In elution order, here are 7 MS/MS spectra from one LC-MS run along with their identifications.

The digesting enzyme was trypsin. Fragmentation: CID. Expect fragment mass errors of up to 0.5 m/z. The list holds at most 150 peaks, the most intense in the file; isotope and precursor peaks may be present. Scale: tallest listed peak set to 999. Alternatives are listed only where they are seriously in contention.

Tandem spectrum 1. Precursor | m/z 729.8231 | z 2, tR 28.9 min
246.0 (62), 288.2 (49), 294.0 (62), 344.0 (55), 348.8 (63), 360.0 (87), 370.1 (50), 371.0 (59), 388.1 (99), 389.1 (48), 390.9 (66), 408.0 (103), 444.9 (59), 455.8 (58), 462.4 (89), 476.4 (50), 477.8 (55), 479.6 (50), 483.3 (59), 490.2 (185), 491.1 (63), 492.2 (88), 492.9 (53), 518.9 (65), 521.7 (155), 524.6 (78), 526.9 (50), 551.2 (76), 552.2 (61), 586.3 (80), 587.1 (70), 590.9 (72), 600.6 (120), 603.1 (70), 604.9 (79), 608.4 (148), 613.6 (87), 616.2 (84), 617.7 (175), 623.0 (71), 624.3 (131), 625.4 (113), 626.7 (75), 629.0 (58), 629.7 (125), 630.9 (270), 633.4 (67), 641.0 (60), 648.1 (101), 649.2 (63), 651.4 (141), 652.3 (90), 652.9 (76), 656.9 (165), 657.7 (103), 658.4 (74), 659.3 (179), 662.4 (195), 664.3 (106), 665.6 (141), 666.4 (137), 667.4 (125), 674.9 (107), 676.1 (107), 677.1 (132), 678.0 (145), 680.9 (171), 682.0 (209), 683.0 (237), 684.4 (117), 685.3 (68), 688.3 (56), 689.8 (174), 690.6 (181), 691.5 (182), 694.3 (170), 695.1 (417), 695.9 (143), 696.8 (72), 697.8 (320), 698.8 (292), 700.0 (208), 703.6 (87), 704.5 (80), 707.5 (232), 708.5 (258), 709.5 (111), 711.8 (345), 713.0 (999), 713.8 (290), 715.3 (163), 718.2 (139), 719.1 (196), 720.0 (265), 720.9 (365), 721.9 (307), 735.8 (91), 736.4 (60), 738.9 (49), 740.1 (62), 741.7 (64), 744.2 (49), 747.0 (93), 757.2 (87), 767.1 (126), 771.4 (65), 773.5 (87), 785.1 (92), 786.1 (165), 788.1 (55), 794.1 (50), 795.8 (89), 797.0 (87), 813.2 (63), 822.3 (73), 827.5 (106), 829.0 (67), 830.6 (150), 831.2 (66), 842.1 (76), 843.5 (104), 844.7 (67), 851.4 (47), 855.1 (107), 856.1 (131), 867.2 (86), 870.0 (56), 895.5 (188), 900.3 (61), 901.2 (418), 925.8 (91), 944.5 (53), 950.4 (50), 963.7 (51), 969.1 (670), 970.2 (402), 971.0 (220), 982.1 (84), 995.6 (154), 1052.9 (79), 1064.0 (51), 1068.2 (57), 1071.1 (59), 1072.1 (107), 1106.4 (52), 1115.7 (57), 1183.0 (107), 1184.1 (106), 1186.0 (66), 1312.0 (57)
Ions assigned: 370.1 y_3-H2O | 371.0 y_3-NH3 | 388.1 y_3 | 390.9 b_4 | 490.2 b_5 | 491.1 b_5 isotope | 551.2 y_4 | 694.3 y_12^2+ | 695.1 y_6 | 720.9 prec-H2O^2+ | 747.0 b_7-NH3 | 855.1 y_7 | 969.1 y_8 | 970.2 y_8 isotope | 1068.2 y_9 | 1071.1 b_10
Hits:
  AGM(ox)DVNC(cam)GSYLQK (confidence 0.90)
Formula: C59H95N17O22S2

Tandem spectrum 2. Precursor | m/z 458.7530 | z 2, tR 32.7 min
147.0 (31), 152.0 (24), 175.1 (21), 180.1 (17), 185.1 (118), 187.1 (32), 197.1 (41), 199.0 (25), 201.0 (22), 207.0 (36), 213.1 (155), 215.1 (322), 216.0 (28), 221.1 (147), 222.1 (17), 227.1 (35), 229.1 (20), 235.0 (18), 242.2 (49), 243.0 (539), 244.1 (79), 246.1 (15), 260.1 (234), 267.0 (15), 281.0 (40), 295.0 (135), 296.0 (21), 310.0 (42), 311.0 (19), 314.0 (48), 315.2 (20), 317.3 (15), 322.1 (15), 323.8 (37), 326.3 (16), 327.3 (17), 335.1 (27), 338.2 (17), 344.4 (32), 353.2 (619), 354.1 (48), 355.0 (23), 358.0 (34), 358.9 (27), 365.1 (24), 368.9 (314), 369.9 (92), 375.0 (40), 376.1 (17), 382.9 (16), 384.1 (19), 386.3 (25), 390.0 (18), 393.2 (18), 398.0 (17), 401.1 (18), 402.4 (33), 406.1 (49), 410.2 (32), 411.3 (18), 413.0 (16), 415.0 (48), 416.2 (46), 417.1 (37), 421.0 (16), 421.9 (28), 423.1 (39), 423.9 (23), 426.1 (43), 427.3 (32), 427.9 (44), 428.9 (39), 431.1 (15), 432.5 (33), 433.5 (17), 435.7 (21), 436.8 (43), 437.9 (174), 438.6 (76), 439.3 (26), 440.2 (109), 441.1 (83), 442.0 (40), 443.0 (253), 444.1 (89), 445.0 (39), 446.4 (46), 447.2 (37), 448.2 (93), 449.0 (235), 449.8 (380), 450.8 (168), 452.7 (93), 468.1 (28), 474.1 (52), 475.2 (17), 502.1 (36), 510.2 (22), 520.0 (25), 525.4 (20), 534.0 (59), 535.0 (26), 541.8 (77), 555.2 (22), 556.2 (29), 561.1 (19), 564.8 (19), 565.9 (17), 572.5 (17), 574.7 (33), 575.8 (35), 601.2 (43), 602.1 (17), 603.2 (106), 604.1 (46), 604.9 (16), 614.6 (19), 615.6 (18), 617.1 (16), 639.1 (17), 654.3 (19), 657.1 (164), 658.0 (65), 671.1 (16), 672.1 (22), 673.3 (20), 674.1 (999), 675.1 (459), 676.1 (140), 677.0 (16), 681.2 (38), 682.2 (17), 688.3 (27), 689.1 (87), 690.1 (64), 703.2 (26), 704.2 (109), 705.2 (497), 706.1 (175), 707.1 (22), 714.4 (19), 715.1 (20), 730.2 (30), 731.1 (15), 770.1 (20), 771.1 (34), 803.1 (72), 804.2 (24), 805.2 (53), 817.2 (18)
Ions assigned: 147.0 y_1 | 215.1 a_2 | 243.0 b_2 | 260.1 y_2 | 314.0 b_3 | 375.0 y_3 | 443.0 b_4 | 444.1 b_4 isotope | 449.8 prec-H2O^2+ | 474.1 y_4 | 475.2 y_4 isotope | 603.2 y_5 | 604.1 y_5 isotope | 657.1 b_6 | 658.0 b_6 isotope | 674.1 y_6 | 675.1 y_6 isotope
Hits:
  LEAEVDIK (confidence 0.99)
Formula: C40H69N9O15

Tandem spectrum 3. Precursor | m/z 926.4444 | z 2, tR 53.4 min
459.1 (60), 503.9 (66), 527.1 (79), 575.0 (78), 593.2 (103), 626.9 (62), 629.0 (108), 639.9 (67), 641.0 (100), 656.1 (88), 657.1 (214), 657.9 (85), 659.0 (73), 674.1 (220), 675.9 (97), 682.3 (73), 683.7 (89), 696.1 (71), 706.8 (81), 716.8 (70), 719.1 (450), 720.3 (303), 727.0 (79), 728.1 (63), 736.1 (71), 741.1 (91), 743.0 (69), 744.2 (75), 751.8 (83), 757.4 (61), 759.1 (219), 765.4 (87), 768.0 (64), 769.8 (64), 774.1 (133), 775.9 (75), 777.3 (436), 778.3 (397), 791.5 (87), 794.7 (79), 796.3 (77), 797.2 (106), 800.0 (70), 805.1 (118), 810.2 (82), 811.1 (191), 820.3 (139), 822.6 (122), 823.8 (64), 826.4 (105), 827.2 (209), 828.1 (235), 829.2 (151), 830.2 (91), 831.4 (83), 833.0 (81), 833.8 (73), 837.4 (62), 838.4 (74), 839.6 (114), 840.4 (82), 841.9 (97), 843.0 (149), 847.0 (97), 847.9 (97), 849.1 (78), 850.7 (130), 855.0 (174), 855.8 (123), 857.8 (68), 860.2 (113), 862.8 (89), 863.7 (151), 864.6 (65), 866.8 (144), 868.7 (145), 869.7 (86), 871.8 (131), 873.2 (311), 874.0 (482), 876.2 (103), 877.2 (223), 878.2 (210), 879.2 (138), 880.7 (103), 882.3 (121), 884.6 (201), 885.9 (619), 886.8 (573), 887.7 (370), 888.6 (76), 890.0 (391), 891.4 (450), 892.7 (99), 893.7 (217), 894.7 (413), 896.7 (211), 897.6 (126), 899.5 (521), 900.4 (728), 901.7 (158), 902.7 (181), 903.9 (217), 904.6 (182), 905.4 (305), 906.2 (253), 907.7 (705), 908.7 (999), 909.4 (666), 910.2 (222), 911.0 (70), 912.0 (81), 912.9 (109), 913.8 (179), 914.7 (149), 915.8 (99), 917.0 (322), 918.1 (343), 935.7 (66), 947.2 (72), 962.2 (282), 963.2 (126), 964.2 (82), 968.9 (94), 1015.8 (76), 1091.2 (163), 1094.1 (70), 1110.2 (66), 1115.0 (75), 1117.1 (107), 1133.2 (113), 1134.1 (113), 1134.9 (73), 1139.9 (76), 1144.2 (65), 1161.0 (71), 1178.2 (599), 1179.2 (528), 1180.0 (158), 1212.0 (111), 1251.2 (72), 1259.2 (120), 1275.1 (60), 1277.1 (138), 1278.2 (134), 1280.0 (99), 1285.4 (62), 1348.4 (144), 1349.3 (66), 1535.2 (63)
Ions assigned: 503.9 b_4 | 575.0 b_5 | 656.1 b_6-H2O | 657.1 b_6-NH3 | 657.9 b_6-NH3 isotope | 674.1 b_6 | 719.1 y_7 | 743.0 b_7-H2O | 744.2 b_7-NH3 | 873.2 b_8-NH3 | 890.0 b_8 | 905.4 y_9 | 917.0 prec-H2O^2+ | 947.2 b_9 | 962.2 y_10 | 963.2 y_10 isotope | 1091.2 y_11 | 1133.2 b_11 | 1178.2 y_12 | 1179.2 y_12 isotope | 1348.4 y_14 | 1349.3 y_14 isotope | 1535.2 b_15
Hits:
  M(ox)ENLAVSEGGEPSFAGLK (confidence 0.90)
Formula: C79H126N20O29S

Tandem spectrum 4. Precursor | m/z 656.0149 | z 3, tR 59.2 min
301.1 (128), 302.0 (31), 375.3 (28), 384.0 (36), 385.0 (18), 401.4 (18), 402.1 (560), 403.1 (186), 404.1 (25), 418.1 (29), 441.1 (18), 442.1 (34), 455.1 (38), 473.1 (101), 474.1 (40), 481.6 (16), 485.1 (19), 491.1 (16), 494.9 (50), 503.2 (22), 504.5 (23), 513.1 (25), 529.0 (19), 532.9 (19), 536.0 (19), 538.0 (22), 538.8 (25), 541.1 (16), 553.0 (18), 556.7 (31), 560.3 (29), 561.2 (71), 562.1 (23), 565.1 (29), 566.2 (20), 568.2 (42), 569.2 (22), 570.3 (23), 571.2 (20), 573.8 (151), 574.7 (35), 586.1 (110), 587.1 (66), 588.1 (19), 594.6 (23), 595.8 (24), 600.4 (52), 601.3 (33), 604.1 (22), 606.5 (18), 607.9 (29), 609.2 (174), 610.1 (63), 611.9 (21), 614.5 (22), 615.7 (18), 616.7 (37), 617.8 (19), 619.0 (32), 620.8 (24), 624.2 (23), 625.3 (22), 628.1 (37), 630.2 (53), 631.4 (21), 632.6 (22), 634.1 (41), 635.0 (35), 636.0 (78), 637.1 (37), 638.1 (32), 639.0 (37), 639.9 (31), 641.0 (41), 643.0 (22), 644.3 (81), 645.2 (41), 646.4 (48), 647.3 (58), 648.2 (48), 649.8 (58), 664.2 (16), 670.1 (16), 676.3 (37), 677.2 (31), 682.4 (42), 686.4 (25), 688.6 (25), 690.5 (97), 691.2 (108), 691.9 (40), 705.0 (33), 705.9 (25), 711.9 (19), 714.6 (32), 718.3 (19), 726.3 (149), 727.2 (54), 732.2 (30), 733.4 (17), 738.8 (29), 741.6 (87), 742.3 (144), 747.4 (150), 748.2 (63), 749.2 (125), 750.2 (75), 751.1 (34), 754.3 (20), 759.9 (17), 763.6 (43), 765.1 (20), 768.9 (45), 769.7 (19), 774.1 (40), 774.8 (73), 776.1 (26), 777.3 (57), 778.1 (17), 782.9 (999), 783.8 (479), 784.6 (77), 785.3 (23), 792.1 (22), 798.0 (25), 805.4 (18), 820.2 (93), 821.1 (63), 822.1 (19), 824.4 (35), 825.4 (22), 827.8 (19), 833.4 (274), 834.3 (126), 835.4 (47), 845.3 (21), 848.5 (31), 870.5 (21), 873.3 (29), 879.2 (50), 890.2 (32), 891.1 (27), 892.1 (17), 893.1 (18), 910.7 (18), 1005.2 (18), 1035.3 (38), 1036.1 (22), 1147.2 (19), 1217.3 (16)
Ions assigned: 301.1 y_3 | 402.1 y_4 | 403.1 y_4 isotope | 473.1 y_5 | 474.1 y_5 isotope | 568.2 y_6-H2O | 573.8 b_11^2+ | 586.1 y_6 | 609.2 b_12^2+ | 691.2 b_13^2+ | 747.4 b_14^2+ | 749.2 y_7 | 750.2 y_7 isotope | 777.3 b_7 | 778.1 b_7 isotope | 782.9 b_15^2+ | 820.2 y_8 | 821.1 y_8 isotope | 833.4 b_16^2+
Hits:
  GKYADELIANAAYIATPGK (confidence 0.99)
Formula: C89H140N22O28

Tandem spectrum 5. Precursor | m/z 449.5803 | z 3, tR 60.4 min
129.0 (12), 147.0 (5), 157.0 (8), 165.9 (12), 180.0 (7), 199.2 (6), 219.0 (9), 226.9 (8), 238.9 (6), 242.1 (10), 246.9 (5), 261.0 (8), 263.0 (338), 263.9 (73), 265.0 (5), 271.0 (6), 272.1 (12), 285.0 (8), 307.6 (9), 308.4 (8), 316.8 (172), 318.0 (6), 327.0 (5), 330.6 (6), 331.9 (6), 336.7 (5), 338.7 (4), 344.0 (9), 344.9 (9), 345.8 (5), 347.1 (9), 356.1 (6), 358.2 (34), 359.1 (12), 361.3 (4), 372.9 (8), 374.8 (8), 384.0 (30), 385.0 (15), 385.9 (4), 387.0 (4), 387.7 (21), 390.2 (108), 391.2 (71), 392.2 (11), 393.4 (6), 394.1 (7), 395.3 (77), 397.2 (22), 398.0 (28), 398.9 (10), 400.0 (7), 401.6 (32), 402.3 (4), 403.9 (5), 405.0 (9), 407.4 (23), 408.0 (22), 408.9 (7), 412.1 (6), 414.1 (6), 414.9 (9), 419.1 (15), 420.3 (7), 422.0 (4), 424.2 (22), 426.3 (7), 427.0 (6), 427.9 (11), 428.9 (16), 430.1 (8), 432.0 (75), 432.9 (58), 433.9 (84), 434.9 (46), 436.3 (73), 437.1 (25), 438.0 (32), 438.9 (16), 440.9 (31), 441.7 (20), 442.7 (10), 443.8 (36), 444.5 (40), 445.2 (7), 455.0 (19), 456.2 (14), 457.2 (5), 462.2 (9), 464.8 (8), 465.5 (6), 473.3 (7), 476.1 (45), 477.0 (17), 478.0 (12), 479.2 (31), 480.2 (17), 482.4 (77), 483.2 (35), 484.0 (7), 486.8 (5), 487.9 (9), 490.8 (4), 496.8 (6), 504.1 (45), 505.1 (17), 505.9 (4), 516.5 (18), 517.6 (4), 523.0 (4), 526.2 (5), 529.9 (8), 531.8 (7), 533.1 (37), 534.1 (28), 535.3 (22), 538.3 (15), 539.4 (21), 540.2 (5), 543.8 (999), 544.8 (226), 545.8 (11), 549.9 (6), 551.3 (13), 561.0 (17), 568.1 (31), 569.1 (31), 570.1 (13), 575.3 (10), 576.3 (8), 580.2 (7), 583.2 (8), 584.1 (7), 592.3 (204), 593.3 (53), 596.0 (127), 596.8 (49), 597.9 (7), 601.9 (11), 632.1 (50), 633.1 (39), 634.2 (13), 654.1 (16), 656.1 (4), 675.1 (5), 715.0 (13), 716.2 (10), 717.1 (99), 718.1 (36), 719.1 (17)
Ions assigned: 316.8 y_6^2+ | 384.0 b_4 | 390.2 y_7^2+ | 476.1 y_4 | 477.0 y_4 isotope | 533.1 y_5 | 568.1 b_6 | 596.0 y_11^2+ | 632.1 y_6
Hits:
  GVNIAIM(ox)VGGFPR (confidence 0.99)
Formula: C60H99N17O16S

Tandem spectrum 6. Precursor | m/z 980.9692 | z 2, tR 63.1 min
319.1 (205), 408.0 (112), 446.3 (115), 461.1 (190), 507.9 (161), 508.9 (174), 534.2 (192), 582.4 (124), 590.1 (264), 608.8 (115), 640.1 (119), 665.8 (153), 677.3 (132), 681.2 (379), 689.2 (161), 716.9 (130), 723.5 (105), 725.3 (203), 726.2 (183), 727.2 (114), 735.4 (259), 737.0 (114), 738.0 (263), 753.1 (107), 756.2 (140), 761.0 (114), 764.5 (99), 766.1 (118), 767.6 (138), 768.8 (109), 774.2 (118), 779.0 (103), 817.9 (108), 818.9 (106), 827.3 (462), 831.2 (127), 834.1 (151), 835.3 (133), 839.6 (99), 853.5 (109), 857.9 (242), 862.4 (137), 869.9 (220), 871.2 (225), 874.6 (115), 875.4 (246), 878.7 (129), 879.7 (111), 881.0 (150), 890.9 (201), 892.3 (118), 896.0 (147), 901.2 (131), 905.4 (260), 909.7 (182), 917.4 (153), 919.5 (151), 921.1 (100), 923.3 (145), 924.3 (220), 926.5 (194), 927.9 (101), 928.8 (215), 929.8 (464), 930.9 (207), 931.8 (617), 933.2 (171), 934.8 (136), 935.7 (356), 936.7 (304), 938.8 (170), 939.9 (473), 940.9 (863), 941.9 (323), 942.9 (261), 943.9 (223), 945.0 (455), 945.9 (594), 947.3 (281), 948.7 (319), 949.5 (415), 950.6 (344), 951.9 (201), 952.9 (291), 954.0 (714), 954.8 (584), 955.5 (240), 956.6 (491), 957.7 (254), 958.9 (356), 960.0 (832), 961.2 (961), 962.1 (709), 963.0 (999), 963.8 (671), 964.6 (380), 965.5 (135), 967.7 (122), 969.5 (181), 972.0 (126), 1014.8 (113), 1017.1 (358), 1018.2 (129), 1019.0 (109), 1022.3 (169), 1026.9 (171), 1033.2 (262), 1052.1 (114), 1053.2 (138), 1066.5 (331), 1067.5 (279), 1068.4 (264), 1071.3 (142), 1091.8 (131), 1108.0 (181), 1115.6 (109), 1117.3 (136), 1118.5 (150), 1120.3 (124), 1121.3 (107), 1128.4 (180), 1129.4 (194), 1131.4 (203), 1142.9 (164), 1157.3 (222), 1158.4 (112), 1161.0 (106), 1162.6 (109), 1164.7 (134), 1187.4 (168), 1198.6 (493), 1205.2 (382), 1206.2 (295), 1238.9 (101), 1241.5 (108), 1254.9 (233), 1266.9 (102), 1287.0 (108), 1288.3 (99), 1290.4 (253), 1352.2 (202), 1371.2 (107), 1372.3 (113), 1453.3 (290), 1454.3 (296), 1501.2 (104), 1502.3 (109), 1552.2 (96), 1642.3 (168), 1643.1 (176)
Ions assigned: 319.1 y_3 | 461.1 y_5 | 590.1 y_6 | 756.2 b_7 | 972.0 prec-H2O^2+ | 1118.5 y_11
Hits:
  GFGFVTM(ox)STAQEVEAAATK (confidence 0.90)
Formula: C85H133N21O30S

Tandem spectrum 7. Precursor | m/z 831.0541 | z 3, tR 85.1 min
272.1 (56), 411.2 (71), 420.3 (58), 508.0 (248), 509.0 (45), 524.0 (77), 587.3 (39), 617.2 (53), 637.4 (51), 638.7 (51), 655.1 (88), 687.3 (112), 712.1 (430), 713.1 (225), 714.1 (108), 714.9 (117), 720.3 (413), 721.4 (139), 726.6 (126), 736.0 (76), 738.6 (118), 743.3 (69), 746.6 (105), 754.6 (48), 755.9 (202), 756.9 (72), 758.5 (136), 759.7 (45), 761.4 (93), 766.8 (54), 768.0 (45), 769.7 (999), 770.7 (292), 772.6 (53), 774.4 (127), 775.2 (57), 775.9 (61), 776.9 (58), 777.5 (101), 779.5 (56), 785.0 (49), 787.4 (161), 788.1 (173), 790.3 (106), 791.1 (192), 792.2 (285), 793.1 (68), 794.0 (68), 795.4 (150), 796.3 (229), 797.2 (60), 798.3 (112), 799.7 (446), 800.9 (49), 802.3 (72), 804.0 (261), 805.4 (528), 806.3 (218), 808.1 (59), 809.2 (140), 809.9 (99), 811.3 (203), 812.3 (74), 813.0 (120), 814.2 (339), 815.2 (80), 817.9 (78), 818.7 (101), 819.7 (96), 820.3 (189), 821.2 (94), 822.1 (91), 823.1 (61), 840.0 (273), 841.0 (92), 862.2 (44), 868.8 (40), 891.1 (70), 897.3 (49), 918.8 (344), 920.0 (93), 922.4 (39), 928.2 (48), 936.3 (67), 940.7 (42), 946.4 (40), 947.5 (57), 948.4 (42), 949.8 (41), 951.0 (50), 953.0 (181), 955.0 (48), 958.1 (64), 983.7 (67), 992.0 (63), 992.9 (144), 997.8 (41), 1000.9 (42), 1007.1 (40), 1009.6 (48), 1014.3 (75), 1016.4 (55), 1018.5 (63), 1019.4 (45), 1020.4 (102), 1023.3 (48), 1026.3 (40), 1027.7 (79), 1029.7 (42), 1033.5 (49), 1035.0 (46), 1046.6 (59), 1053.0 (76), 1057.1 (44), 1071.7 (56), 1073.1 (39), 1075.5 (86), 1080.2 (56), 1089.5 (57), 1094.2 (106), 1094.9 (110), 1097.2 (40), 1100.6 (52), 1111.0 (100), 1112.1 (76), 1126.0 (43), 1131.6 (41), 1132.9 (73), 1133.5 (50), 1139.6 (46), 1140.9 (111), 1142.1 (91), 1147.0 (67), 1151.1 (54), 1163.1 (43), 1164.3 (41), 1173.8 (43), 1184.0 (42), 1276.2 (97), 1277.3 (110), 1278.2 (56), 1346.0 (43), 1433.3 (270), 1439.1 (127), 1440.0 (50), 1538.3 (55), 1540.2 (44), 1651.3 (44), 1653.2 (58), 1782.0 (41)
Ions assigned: 508.0 y_4 | 509.0 y_4 isotope | 524.0 b_5 | 655.1 y_5 | 712.1 y_6 | 713.1 y_6 isotope | 720.3 b_12^2+ | 746.6 y_12^2+ | 769.7 b_13^2+ | 811.3 y_13^2+ | 840.0 y_7 | 841.0 y_7 isotope | 918.8 b_16^2+ | 953.0 y_8 | 1094.9 b_19^2+ | 1140.9 y_19^2+ | 1276.2 b_11
Hits:
  LPPDTPYSEFEYVLQGM(ox)GFER (confidence 0.90)
Formula: C114H163N25O36S